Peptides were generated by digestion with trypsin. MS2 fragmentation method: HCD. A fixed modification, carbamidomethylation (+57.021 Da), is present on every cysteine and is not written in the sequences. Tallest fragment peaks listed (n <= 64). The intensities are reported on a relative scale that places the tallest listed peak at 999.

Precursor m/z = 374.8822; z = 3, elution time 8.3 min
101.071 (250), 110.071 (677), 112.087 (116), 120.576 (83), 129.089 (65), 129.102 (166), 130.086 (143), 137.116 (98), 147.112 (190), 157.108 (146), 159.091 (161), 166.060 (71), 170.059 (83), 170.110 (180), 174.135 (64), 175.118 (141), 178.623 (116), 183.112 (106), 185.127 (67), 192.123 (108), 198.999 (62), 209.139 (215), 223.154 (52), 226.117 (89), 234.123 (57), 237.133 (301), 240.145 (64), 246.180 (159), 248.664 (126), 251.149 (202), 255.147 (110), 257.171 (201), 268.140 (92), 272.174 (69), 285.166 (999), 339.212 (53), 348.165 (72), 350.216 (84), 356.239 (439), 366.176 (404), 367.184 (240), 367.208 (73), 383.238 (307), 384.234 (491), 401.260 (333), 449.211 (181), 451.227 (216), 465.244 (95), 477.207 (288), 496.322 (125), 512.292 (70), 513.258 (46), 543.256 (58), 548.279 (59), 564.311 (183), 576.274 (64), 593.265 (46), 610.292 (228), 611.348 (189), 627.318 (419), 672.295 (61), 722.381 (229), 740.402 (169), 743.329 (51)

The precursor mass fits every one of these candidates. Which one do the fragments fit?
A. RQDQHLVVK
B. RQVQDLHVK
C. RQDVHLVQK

B, peptide RQVQDLHVK. The number of matched b and y ions is 3 for A, 12 for B and 2 for C.

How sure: secure, 99%
Peak labels: 101.071 (imm Q); 110.071 (imm H); 112.087 (imm R-NH3); 129.102 (y1-H2O); 130.086 (y1-NH3); 147.112 (y1); 192.123 (y3++); 209.139 (HV-CO internal); 223.154 (LH-CO internal); 237.133 (HV internal); 246.180 (y2); 248.664 (y4++); 251.149 (LH internal); 257.171 (a2); 268.140 (b2-NH3); 285.166 (b2); 350.216 (LHV internal); 356.239 (a3); 366.176 (DLH internal); 367.208 (b3-NH3); 383.238 (y3); 384.234 (b3); 465.244 (DLHV internal); 496.322 (y4); 512.292 (b4); 610.292 (b5-NH3); 611.348 (y5); 627.318 (b5); 740.402 (b6)